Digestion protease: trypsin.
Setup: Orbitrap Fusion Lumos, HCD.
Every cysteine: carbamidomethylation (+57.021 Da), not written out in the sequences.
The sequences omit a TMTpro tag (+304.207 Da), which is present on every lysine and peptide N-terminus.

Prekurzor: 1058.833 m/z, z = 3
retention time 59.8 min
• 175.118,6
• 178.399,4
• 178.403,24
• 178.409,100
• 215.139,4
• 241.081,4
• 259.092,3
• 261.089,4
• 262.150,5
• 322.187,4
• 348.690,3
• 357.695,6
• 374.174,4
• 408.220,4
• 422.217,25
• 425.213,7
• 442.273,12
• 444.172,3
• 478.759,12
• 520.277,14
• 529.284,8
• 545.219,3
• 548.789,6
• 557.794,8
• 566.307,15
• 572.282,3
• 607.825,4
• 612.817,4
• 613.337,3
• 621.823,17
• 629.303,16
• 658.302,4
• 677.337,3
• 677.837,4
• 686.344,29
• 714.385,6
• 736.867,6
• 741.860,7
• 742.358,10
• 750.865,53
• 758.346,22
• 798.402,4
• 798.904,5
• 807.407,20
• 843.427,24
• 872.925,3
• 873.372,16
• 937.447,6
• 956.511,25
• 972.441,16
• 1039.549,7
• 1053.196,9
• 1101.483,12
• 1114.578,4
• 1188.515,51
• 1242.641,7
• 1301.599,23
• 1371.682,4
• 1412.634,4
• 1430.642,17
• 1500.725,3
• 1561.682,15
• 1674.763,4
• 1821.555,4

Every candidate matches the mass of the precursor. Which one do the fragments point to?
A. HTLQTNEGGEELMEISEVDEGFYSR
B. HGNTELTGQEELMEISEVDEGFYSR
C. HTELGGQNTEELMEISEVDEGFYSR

HGNTELTGQEELMEISEVDEGFYSR, candidate B. Matched b and y ion counts: 24 for A, 34 for B and 24 for C.

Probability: 99%
Annotated peaks: 175.118 [y1], 215.139 [internal-LT], 241.081 [internal-EE-18], 259.092 [internal-EE], 261.089 [internal-ME], 262.150 [y2], 348.690 [b4-18^2], 357.695 [b4^2], 374.174 [internal-ELM], 422.217 [b5^2], 425.213 [y3], 442.273 [b1], 444.172 [internal-GQEE], 478.759 [b6^2], 520.277 [b7-18^2], 529.284 [b7^2], 548.789 [b8-18^2], 557.794 [b8^2], 572.282 [y4], 612.817 [b9-18^2], 613.337 [b3], 621.823 [b9^2], 629.303 [y5], 677.337 [b10-18^2], 677.837 [b10-17^2], 686.344 [b10^2], 714.385 [b4], 741.860 [b11-18^2], 742.358 [b11-17^2], 750.865 [b11^2], 758.346 [y6], 798.402 [b12-18^2], 798.904 [b12-18^2+i], 807.407 [b12^2], 843.427 [b5], 872.925 [b13^2], 873.372 [y7], 937.447 [b14^2], 956.511 [b6], 972.441 [y8], 1039.549 [b7-18], 1101.483 [y9], 1114.578 [b8], 1188.515 [y10], 1242.641 [b9], 1301.599 [y11], 1371.682 [b10], 1412.634 [y12-18], 1430.642 [y12], 1500.725 [b11], 1561.682 [y13], 1674.763 [y14]